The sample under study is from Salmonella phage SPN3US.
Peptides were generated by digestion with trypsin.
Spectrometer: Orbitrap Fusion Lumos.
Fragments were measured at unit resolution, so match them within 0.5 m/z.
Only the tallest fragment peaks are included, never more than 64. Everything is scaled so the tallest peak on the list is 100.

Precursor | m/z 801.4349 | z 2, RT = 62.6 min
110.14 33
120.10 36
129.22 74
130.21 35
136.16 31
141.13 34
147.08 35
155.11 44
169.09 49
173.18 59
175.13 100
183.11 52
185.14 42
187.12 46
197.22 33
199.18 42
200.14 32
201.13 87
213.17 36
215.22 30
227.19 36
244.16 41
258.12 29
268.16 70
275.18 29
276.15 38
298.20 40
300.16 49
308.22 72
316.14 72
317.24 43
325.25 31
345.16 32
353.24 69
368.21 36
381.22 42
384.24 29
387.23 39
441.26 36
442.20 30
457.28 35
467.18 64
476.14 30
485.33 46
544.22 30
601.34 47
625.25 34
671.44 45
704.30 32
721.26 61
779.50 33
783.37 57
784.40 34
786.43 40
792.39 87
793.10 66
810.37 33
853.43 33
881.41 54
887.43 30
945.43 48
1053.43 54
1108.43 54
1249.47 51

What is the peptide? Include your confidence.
{"[Delta:H(2)C(2)]-RGIPVFNAPFSNTR": "probable"}

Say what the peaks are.
F immonium = 120.10, a1 = 155.11, y1 = 175.13, b1 = 183.11, y2-H2O = 258.12, y2 = 276.15, a3 = 325.25, b3 = 353.24, y11^2 = 625.25, y6 = 721.26, b7 = 810.37, b8 = 881.41, y9 = 1053.43, y11 = 1249.47

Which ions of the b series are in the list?
b1, b3, b7 and b8.

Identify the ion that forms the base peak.
That's y1 at m/z 175.13, in other words the last residue (R), charge 1+.

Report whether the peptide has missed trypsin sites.
1: after R1.